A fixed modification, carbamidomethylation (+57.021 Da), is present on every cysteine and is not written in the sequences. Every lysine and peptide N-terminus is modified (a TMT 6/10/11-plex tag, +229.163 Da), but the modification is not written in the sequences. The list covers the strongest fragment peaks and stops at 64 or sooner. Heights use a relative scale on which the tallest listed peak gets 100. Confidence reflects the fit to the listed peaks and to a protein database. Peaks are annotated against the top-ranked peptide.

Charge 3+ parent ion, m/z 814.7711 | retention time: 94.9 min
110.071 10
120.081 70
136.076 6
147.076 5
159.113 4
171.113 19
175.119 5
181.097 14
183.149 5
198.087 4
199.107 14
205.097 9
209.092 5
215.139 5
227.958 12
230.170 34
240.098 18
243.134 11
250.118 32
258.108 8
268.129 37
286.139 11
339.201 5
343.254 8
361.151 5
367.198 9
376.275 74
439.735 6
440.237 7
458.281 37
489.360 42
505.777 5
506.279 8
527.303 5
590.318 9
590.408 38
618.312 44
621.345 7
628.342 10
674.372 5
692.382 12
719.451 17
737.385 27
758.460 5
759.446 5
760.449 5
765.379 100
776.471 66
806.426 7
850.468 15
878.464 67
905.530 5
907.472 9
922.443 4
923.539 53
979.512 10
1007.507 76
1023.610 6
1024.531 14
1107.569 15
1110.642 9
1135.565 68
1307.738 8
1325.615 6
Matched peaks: 376.28: y1 +K, 489.36: y2 +L, 590.41: y3 +T, 719.45: y4 +E, 776.47: y5 +G, 923.54: y6 +F, 1307.74: y10, 343.25: b1 +I, 458.28: b2 +D, 618.31: b3 +C, 765.38: b4 +F, 878.46: b5 +L, 1007.51: b6 +E, 1135.57: b7 +Q, 758.46: y5-H2O, 759.45: y5-NH3, 905.53: y6-H2O, 590.32: a3, 737.39: a4, 850.47: a5, 979.51: a6, 1107.57: a7, 171.11: internal PT-CO, 181.10: internal PT-H2O, 199.11: internal PT, 205.10: internal FG, 215.14: internal TL, 240.10: internal EQ-H2O, 243.13: internal LE, 258.11: internal EQ, 268.13: internal PTS-H2O, 286.14: internal PTS, 120.08: immonium F, 230.17: tag ion
Top candidate: IDCFLEQPTSVFGETLK (confidence 99%)
Modified residues: only the fixed ones | Bonds covered: 13 of 16 | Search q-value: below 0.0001 | Protein match: Nucleolar protein 56 (Nop56, Q8IGT5) | Position in protein: 383-399 | Stretches of unproven order: P8-V11

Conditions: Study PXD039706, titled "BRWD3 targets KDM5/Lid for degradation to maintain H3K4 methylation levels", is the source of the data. Taxon: Drosophila melanogaster. Recorded for this sample: material: embryos; time: 18-24 h after egg laying; extract: anti-HA immunoprecipitation; mixed conditions: BRWD3-HA IP and Oregon-R control IP, 3 replicates each. The digesting enzyme was trypsin. Instrument: Orbitrap Fusion, HCD.